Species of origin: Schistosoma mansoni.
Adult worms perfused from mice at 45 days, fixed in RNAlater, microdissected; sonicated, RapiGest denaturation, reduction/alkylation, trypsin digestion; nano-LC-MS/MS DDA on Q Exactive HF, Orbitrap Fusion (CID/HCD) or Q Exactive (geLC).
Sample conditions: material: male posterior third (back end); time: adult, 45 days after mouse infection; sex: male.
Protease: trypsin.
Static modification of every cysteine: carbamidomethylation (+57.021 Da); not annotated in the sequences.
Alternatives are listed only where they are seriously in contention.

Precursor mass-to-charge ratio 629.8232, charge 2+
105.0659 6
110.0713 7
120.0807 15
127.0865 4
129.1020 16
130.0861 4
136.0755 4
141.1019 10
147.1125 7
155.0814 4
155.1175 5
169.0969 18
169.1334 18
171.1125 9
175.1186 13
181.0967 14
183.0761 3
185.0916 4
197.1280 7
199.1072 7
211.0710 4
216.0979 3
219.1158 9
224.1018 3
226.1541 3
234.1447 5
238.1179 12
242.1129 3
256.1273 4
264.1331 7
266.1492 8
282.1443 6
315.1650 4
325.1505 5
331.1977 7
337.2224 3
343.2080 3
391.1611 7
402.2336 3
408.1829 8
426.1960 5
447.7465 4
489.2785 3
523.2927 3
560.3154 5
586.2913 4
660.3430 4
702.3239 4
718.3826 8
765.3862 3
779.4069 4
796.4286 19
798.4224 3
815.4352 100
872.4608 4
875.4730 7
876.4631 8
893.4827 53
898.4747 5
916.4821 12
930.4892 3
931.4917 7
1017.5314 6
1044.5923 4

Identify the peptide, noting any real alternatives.
SGPTTPSAATAAAR 99%

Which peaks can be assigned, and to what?
y1+	175.1186
b3-H2O+	224.1018
internal GPT-H2O	238.1179
b3+	242.1129
internal GPT	256.1273
internal AATA	315.1650
b4-H2O+	325.1505
b5-H2O+	426.1960
y5+	489.2785
y6+	560.3154
y8+	718.3826
y9+	815.4352
y10-H2O+	898.4747
y10+	916.4821
y11+	1017.5314

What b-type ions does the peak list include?
b3.

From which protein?
Putative chromobox protein (G4VDS7), residues 231 to 244; number of other genes with the same peptide: 1.

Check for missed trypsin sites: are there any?
The peptide contains none.